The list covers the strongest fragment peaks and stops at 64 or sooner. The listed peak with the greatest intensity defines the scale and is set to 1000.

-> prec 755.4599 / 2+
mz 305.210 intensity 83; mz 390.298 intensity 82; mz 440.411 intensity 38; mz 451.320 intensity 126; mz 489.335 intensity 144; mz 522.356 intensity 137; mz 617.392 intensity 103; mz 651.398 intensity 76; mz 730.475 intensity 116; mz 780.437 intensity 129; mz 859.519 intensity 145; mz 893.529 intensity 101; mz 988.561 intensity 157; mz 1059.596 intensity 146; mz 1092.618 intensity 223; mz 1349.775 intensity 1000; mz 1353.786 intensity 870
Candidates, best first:
  (tmtpro)-LAQLEEAK(tmtpro) [0.99]
Formula: C55[13C]14H118N12[15N]4O20
Calculated monoisotopic mass: 1508.9059 Da
Error: -0.5 ppm
Matched intensity: 46%
Bond coverage: 7 of 7
Residues the ladder does not order: none
Peak identities: 1092.62 y7; 988.56 b6; 1059.60 b7; 859.52 b5; 489.34 b2; 522.36 y2; 780.44 y4; 451.32 y1; 730.48 b4; 617.39 b3; 893.53 y5; 390.30 a1; 651.40 y3

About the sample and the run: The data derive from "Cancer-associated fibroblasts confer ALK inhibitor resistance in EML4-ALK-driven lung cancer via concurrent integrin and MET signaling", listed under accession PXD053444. Taxonomy: Homo sapiens. Recorded for this sample: run type: fraction series; extract: whole proteome (no phospho-enrichment); tmt channels: vehicle (DMSO) or ALK inhibitor (AL1), monoculture or coculture with fibroblasts, 4 replicates each; fraction: 15. Digestion was done with trypsin. Mass spectrometer used: Q Exactive.